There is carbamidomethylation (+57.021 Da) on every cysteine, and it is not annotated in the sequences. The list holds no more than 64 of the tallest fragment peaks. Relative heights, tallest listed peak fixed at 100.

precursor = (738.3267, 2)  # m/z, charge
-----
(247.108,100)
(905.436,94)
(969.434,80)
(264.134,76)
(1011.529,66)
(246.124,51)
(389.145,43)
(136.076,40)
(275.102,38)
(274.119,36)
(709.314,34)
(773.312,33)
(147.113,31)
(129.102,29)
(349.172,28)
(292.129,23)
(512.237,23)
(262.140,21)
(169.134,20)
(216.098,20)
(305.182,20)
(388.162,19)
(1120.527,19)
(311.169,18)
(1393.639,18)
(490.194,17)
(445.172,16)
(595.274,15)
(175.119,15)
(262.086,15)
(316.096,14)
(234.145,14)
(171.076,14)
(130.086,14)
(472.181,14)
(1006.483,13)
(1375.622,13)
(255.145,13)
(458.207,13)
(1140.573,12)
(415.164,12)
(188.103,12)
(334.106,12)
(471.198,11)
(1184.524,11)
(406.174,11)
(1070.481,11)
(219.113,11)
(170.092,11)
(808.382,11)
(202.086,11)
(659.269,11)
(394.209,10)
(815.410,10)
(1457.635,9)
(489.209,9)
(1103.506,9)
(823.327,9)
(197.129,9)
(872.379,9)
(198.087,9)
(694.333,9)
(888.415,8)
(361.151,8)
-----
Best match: QYNTPVNM[+15.9949]YSDK (confident)
Modifications: oxidation on M8
Calculated mass: 1474.6398 Da
Precursor error: -0.7 ppm
Explained intensity: 64%
Neutral mass: 1474.639 Da
Fragment assignments:
m/z 147.113: y1
m/z 262.140: y2
m/z 349.172: y3
m/z 512.237: y4
m/z 659.269: y5
m/z 773.312: y6
m/z 872.379: y7
m/z 969.434: y8
m/z 1070.481: y9
m/z 1184.524: y10
m/z 292.129: b2
m/z 406.174: b3
m/z 129.102: y1-H2O
m/z 130.086: y1-NH3
m/z 595.274: y5-CH4SO
m/z 709.314: y6-CH4SO
m/z 808.382: y7-CH4SO
m/z 905.436: y8-CH4SO
m/z 1006.483: y9-CH4SO
m/z 1120.527: y10-CH4SO
m/z 274.119: b2-H2O
m/z 275.102: b2-NH3
m/z 388.162: b3-H2O
m/z 389.145: b3-NH3
m/z 489.209: b4-H2O
m/z 490.194: b4-NH3
m/z 264.134: a2
m/z 169.134: int(PV-CO)
m/z 188.103: int(NT-CO)
m/z 197.129: int(PV)
m/z 198.087: int(NT-H2O)
m/z 216.098: int(NT)
m/z 262.086: int(NM[+15.9949])
m/z 311.169: int(PVN)
m/z 361.151: int(VNM[+15.9949])
m/z 458.207: int(PVNM[+15.9949])
m/z 136.076: imm Y

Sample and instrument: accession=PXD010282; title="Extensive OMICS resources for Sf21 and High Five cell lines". Species listed for the study: Spodoptera frugiperda and Trichoplusia ni. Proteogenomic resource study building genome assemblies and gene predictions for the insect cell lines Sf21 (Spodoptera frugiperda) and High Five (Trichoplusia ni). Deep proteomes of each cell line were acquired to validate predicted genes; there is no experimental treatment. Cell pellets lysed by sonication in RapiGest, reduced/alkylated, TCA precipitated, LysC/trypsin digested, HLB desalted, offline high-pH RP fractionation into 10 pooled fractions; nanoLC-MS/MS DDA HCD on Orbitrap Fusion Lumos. Conditions of this sample: strain: Sf21; material: cells; extract: tryptic peptides, high pH reversed-phase prefractionated; method: MaxQuant Andromeda peak list, HCD FTMS. Peptides were produced with trypsin as the protease. Fragments with a clear isotope pattern were recalculated as singly charged ions.